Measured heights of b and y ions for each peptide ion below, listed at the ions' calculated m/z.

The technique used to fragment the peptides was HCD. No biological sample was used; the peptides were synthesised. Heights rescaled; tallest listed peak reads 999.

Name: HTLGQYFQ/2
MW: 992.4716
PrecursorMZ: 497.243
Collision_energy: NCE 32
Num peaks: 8
147.0764 999 y1
239.1139 170 b2
294.1448 270 y2
352.1979 50 b3
409.2194 80 b4
537.2780 519 b5
700.3413 500 b6
847.4097 60 b7

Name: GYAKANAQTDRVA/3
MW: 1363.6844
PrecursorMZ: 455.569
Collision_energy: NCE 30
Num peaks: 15
221.0921 381 b2
292.1292 158 b3
338.6743 66 b7(2+)
345.2245 342 y3
460.2514 749 y4
491.2613 171 b5
537.2885 105 y10(2+)
561.2991 999 y5
572.8071 539 y11(2+)
605.3042 276 b6
654.3387 39 y12(2+)
676.3413 145 b7
689.3577 171 y6
874.4377 79 y8
945.4749 145 y9

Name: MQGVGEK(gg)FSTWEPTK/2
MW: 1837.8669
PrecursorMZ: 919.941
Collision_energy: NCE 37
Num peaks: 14
147.1128 180 y1
248.1605 280 y2
260.1064 480 b2
317.1278 649 b3
345.2133 999 y3
474.2558 110 y4
660.3351 150 y5
761.3828 110 y6
848.4149 240 y7
995.4833 260 y8
1237.6212 70 y9
1366.6637 30 y10
1423.6852 120 y11
1579.7751 60 y13

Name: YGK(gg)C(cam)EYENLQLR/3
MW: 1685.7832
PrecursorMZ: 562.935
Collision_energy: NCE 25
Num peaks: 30
175.1190 140 y1
208.6344 20 y3(2+)
221.0921 60 b2
265.1765 60 y4(2+)
288.2030 230 y2
312.1339 20 b4(2+)
322.1979 60 y5(2+)
376.6552 80 b5(2+)
386.7192 20 y6(2+)
416.2616 729 y3
458.1869 140 b6(2+)
463.2299 80 b3
468.2509 60 y7(2+)
522.7082 220 b7(2+)
529.3456 490 y4
579.7297 130 b8(2+)
612.7875 50 y9(2+)
623.2606 70 b4
636.2717 100 b9(2+)
643.3886 999 y5
700.3010 40 b10(2+)
733.8564 120 y10(2+)
752.3032 350 b5
762.3672 200 y11(2+)
772.4312 609 y6
915.3665 180 b6
935.4945 140 y7
1044.4092 110 b7
1158.4520 70 b8
1224.5677 20 y9

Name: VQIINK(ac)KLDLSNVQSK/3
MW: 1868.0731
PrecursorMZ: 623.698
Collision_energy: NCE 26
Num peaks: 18
147.1128 20 y1
228.1343 400 b2
234.1448 50 y2
341.2183 90 b3
362.2034 10 y3
566.3220 10 y10(2+)
575.3148 20 y5
651.3748 50 y11(2+)
662.3468 70 y6
708.3963 200 y12(2+)
754.4457 10 b13(2+)
764.9383 470 y13(2+)
775.4308 80 y7
821.4803 999 y14(2+)
885.5096 90 y15(2+)
890.4578 80 y8
1003.5419 60 y9
1131.6368 10 y10

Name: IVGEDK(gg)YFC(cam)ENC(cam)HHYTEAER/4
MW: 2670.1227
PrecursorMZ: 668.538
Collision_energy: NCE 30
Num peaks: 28
175.1190 110 y1
213.1598 300 b2
375.1987 60 y3
453.2092 100 y7(2+)
504.2412 20 y4
521.7387 60 y8(2+)
535.8771 50 y12(3+)
584.9000 30 y13(3+)
601.7540 60 y9(2+)
605.2889 150 y5
658.7755 160 y10(2+)
719.9670 120 y15(3+)
723.2968 210 y11(2+)
758.3093 260 y16(3+)
768.3522 220 y6
789.9968 40 b18(3+)
801.3235 180 y17(3+)
803.3121 759 y12(2+)
815.3372 170 b12(2+)
820.3307 699 y18(3+)
853.3535 360 y19(3+)
876.8463 999 y13(2+)
905.4112 190 y7
919.4520 50 b7
958.3779 879 y14(2+)
1042.4701 50 y8
1079.4469 100 y15(2+)
1136.9603 70 y16(2+)

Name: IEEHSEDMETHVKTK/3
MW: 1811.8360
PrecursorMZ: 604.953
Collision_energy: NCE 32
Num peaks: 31
147.1128 360 y1
243.1339 999 b2
248.1605 559 y2
306.6950 240 y5(2+)
357.2189 420 y6(2+)
372.1765 70 b3
376.2554 519 y3
420.6721 80 b7(2+)
421.7402 60 y7(2+)
475.3239 569 y4
487.2604 320 y8(2+)
509.2354 410 b4
544.7739 90 y9(2+)
596.2675 220 b5
612.3828 430 y5
652.8112 569 y11(2+)
669.7670 160 b11(2+)
713.4304 410 y6
719.3012 100 b12(2+)
721.3406 619 y12(2+)
783.3486 120 b13(2+)
785.8619 490 y13(2+)
840.3370 679 b7
842.4730 140 y7
850.3832 340 y14(2+)
971.3775 210 b8
1088.5405 140 y9
1100.4200 240 b9
1201.4678 120 b10
1217.5830 110 y10
1304.6151 180 y11

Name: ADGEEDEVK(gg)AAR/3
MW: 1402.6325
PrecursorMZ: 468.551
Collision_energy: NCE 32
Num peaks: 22
175.1190 260 y1
187.0713 739 b2
244.0928 70 b3
246.1561 270 y2
280.1692 110 y4(2+)
317.1932 839 y3
329.7034 80 y5(2+)
373.1354 30 b4
451.7382 30 y7(2+)
502.1780 20 b5
516.2595 40 y8(2+)
559.3311 999 y4
580.7808 70 y9(2+)
609.2914 70 y10(2+)
617.2050 20 b6
658.3995 519 y5
666.8049 50 y11(2+)
746.2475 20 b7
787.4421 370 y6
902.4690 579 y7
1031.5116 400 y8
1160.5542 20 y9